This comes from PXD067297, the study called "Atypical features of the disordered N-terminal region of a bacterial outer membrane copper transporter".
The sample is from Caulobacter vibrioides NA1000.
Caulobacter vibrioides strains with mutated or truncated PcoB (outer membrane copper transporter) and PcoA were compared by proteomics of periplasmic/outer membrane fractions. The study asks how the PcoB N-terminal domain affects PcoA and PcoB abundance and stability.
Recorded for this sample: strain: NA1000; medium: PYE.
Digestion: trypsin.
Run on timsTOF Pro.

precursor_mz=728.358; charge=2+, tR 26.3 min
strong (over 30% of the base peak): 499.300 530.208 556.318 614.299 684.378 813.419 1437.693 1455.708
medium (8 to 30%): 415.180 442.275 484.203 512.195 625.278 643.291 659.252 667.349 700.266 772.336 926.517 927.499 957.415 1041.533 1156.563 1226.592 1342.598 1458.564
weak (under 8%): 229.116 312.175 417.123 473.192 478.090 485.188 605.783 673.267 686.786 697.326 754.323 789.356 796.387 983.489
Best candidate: LDADDLQ[Deamidated]QGGPAVR (99%)
Elemental formula: C60H98N18O24 | Intensity explained: 80% | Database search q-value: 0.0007 | Protein: Autotransporter protein (CCNA_00290, A0A0H3C5K7) | Protein positions: 259-272 | Neutral mass: 1454.701 Da | Order taken from the database: L1-D2, P11-R14
Identified fragments: 229.116 = b2, 415.180 = b4, 417.123 = int(DADD), 442.275 = y4, 499.300 = y5, 512.195 = b5-H2O, 530.208 = b5, 556.318 = y6, 605.783 = y12-NH3++, 614.299 = y12++, 625.278 = b6-H2O, 643.291 = b6, 667.349 = y7-NH3, 684.378 = y7, 754.323 = b7-H2O, 772.336 = b7, 796.387 = y8-NH3, 813.419 = y8, 926.517 = y9, 957.415 = b9, 1041.533 = y10, 1156.563 = y11, 1455.708 = p